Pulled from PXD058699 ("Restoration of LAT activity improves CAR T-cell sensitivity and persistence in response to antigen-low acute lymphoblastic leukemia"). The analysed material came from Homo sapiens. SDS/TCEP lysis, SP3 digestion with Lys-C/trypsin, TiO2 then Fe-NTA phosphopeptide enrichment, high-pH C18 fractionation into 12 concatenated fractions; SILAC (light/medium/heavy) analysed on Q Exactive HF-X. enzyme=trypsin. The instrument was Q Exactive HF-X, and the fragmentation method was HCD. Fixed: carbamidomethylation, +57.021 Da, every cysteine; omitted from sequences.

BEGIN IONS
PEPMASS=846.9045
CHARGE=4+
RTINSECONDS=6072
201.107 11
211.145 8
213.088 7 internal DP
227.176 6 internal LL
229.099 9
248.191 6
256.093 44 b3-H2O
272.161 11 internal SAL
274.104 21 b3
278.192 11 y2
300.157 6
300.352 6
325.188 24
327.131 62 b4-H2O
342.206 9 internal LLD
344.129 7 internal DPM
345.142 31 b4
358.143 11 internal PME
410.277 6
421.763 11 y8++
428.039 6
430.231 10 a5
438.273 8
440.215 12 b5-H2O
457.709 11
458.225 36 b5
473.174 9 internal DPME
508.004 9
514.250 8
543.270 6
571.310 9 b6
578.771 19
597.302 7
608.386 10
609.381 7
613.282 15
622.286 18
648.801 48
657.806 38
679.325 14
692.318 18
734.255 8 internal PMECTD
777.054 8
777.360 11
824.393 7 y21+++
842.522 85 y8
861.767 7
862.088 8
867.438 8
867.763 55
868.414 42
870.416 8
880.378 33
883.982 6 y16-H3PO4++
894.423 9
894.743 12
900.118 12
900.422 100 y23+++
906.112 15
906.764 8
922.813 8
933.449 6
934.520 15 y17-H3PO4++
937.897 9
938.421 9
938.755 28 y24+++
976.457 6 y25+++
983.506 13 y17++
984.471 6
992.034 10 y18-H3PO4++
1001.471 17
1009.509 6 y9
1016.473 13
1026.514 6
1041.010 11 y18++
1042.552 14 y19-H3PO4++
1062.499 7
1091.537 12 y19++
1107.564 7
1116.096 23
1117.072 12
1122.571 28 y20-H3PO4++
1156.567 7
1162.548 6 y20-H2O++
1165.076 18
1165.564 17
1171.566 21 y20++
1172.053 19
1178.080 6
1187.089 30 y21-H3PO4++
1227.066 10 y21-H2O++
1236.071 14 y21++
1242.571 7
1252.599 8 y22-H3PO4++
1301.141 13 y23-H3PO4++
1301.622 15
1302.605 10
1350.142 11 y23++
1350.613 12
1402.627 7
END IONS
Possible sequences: {"DASALLDPMECTDTAEEQR[Label:13C(6)]VHS[Phospho]PPASLVPR[Label:13C(6)]": "90%"}
Mods: a heavy SILAC label on R19, phosphorylation on S22 and a heavy SILAC label on R30
Molecular formula: C125[13C]12H223N40O53PS2
Calculated mass: 3383.5566 Da
Mass error: +9.5 ppm
Intensity explained: 49%
Bond coverage: 13 of 29
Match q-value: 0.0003
Source protein: Mini-chromosome maintenance complex-binding protein (MCMBP, Q9BTE3)
Protein positions: 277-306
Precursor neutral mass: 3383.589 Da
Residues the ladder does not order: D1-S3, P8-M9, T14-H21, P23-V28, P29-R30